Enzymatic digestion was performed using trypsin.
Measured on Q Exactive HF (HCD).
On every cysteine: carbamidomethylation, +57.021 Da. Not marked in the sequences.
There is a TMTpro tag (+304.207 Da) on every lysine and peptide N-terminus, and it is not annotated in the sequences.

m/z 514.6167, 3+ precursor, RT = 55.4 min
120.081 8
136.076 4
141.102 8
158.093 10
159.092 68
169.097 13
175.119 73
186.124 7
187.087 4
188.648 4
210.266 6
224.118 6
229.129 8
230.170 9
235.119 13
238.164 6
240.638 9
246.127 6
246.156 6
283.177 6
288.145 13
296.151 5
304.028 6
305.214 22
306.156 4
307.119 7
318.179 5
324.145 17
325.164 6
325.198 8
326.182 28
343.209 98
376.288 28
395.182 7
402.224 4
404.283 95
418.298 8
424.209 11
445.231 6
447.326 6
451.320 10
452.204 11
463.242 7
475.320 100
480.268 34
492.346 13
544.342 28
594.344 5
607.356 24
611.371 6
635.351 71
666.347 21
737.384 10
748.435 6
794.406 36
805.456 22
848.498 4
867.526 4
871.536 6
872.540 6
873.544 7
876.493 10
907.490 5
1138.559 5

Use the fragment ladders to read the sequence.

Precursor record: m/z 514.6167 | charge 3+ | neutral mass 1540.828 Da.

y series (read from the C-terminus; start 19.018, water plus a proton):
y1 175.119: +156.101 = R
y2 246.156: +71.037 = A
y3 343.209: +97.053 = P
y4 480.268: +137.059 = H
y5 666.347: +186.079 = W
y6 737.384: +71.037 = A
y7 794.406: +57.022 = G
y8 907.490: +113.084 = L/I
y10 1138.559: +231.069 = a gap that may be A + C(+57.02) (this step gives no order)
Last y ion to MH+: 403.28 = V with the terminal +304.21

The b-ion series, read from the N-terminus, with a start of 1.007 (one proton):
b1 404.283: +403.276 = V with the terminal +304.21
b2 475.320: +71.037 = A
b3 635.351: +160.031 = C(+57.02)
b4 748.435: +113.084 = L/I
b5 805.456: +57.021 = G
b6 876.493: +71.037 = A

VACIGAWHPAR matches; calculated mass 1540.826 Da. The ladders do not distinguish L from I.

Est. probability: 0.99
Marked peaks: 175.119: y1; 246.156: y2; 343.209: y3; 480.268: y4; 240.638: y4 2+; 666.347: y5; 737.384: y6; 794.406: y7; 907.490: y8; 1138.559: y10; 404.283: b1; 475.320: b2; 635.351: b3; 748.435: b4; 805.456: b5; 876.493: b6; 158.093: y1-NH3; 229.129: y2-NH3; 325.198: y3-H2O; 326.182: y3-NH3; 463.242: y4-NH3; 325.164: y5-NH3 2+; 376.288: a1; 447.326: a2; 607.356: a3; 848.498: a6; 141.102: int(PA-CO); 169.097: int(PA); 235.119: int(HP); 296.151: int(WH-CO); 306.156: int(HPA); 324.145: int(WH); 395.182: int(AWH); 452.204: int(GAWH); 159.092: Imm-W; 305.214: cleaved tag